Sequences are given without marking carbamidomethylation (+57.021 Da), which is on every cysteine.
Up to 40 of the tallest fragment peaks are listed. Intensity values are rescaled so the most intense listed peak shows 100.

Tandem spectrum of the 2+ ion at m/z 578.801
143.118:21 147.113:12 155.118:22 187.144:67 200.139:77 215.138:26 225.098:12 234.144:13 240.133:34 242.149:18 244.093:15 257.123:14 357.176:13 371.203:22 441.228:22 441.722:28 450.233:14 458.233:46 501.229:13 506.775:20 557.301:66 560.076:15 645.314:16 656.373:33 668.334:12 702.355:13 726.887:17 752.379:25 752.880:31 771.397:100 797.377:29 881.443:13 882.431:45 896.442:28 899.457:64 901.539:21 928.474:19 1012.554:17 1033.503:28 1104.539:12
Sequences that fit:
- [Carbamyl]-TLQDVVSHSK - high
Modifications: carbamylation on the N-terminus
Molecular formula: C48H81N15O18
Calculated monoisotopic mass: 1155.5884 Da
Bonds covered: 9 of 9
Protein match: Ras GTPase-activating-like protein IQGAP1 (IQGAP1, P46940)
Residues: 926-935
Protein's organism: Homo sapiens
Order not shown by the fragments: none
Assignments:
143.118 21 ?
147.113 12 y(1)
155.118 22 ?
187.144 67 ?
200.139 77 ?
215.138 26 ?
225.098 12 internal SH
234.144 13 y(2)
240.133 34 b(2)-H2O
242.149 18 internal LQ
244.093 15 internal QD
257.123 14 ?
357.176 13 internal LQD
371.203 22 y(3)
441.228 22 y(8)-H2O^2+
441.722 28 y(8)-NH3^2+
450.233 14 y(8)^2+
458.233 46 y(4)
501.229 13 b(4)
506.775 20 y(9)^2+
557.301 66 y(5)
560.076 15 ?
645.314 16 ?
656.373 33 y(6)
668.334 12 ?
702.355 13 ?
726.887 17 ?
752.379 25 ?
752.880 31 ?
771.397 100 y(7)
797.377 29 ?
881.443 13 y(8)-H2O
882.431 45 y(8)-NH3
896.442 28 ?
899.457 64 y(8)
901.539 21 ?
928.474 19 ?
1012.554 17 ?
1033.503 28 ?
1104.539 12 ?

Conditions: The sample was obtained from Homo sapiens. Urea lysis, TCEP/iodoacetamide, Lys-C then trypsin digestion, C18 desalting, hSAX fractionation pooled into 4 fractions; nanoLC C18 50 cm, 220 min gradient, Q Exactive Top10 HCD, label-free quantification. Sample details: strain: NB4; material: cells; medium: RPMI-1640; method: label-free nanoLC-MS/MS, Q Exactive, Top10 HCD. The spectra were recorded with HCD fragmentation.